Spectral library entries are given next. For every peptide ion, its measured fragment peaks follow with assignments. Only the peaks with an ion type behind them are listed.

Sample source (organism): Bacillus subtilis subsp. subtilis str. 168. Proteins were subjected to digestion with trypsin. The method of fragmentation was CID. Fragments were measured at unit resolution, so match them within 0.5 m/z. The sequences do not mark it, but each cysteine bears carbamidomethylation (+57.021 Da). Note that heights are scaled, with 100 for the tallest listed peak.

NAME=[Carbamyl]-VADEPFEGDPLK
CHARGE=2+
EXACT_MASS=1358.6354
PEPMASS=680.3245
# mass/charge,relative abundance,ion
329.20,13,b3
458.20,13,b4
529.24,9,y5
573.95,10,y10²⁺
609.28,32,y11²⁺
658.63,94,y6
659.66,16,y6 iso1
671.17,78,precursor-H2O²⁺
831.38,8,b7
902.47,100,y8
1031.65,14,y9
1146.55,9,y10
1217.77,11,y11
Posterior probability: 0.85